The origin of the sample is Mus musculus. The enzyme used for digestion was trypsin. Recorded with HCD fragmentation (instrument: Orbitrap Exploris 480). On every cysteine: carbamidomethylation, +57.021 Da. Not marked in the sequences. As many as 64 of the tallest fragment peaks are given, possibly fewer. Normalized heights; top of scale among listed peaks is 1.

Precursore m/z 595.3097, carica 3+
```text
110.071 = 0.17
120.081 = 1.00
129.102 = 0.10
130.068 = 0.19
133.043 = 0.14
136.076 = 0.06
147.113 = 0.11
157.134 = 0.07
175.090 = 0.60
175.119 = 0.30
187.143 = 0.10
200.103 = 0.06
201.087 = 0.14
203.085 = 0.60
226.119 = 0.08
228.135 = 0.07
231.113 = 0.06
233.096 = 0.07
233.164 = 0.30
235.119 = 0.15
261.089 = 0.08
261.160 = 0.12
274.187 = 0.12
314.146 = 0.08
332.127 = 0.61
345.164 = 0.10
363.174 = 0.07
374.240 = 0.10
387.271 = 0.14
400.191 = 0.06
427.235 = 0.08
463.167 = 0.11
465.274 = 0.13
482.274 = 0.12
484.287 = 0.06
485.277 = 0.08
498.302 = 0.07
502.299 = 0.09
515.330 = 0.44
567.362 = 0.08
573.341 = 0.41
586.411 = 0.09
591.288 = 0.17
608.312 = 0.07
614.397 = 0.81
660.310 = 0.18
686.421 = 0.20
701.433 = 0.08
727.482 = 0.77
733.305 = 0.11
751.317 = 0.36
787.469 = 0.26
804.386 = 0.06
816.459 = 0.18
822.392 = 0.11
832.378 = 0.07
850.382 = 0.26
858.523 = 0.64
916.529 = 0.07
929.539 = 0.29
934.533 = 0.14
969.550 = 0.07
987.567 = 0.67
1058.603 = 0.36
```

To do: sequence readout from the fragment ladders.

Precursor: m/z 595.3097; charge: 3+; neutral mass: 1782.907 Da.

y series from the C-terminal end, starting value H2O + H+ (19.018):
y1 147.113: +128.095 = K
y3 374.240: +227.127 = tentatively A + R, or L/I + N, or Q + V, order unknown
y4 502.299: +128.059 = Q
y5 573.341: +71.042 = A
y6 686.421: +113.080 = L/I
y7 787.469: +101.048 = T
y8 934.533: +147.064 = F
End of the y ladder to MH+: 849.38 = an open gap

Beginning at a proton (1.007), read the b ions from the N-terminus:
b2 235.119: +234.112 = tentatively A + Y, or F + S, or H + P, order unknown
b3 363.174: +128.055 = Q
b5 591.288: +228.114 = tentatively D + L/I, or E + V, order unknown
b6 751.317: +160.029 = C(+57.02)
b7 850.382: +99.065 = V

The steps fix <234.112>Q<228.114>CVFTLAQ<227.127>K, where a mass stands for residues that they leave open. Read L as L or I.

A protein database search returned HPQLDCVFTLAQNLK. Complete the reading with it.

234.112: HP, 234.112 by calculation
228.114: LD, 228.111 by calculation
227.127: NL, 227.127 by calculation
The whole peptide comes to 1782.909 Da, against 1782.907 measured.

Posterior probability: 99%
Identified fragments: {"120.08": "imm F", "573.34": "y5", "751.32": "b6", "787.47": "y7", "850.38": "b7", "686.42": "y6", "591.29": "b5", "110.07": "imm H", "235.12": "b2", "133.04": "imm C(cam)", "934.53": "y8", "733.31": "b6-H2O", "147.11": "y1", "822.39": "a7", "129.10": "y1-H2O", "345.16": "b3-H2O", "374.24": "y3", "502.30": "y4", "485.28": "y4-NH3", "314.15": "int. AQN", "916.53": "y8-H2O", "832.38": "b7-H2O", "363.17": "b3", "484.29": "y4-H2O"}